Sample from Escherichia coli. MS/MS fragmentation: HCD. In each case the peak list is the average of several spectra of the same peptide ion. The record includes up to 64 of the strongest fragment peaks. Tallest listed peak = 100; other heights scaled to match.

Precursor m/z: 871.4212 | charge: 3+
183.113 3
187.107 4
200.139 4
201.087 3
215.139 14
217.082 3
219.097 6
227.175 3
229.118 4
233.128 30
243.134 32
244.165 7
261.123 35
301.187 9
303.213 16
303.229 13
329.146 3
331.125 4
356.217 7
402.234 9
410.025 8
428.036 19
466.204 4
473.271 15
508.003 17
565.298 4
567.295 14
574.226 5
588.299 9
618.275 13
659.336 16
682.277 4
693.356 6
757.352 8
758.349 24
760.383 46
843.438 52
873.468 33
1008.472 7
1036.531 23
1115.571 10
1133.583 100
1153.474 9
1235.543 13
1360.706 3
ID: IELSS[+79.9663]AQQTDVNLPYITADATGPK
Confidence: toss-up
Other possibilities: IELS[+79.9663]SAQQTDVNLPYITADATGPK [long shot]; IELSSAQQT[+79.9663]DVNLPYITADATGPK [long shot]
Source protein: Chaperone protein DnaK (dnaK, P0A6Y8); Protein's organism: Escherichia coli
Annotation (top candidate):
- 215.139: a_2
- 217.082: TD internal
- 233.128: PY-CO internal
- 243.134: b_2
- 244.165: y_2
- 261.123: PY internal
- 301.187: y_3
- 329.146: DVN internal
- 356.217: b_3
- 402.234: y_4
- 473.271: y_5
- 567.295: y_11 2+
- 588.299: y_6
- 659.336: y_7
- 760.383: y_8
- 873.468: y_9
- 1036.531: y_10
- 1115.571: y_11-H2O
- 1133.583: y_11
- 1153.474: b_10
- 1360.706: y_13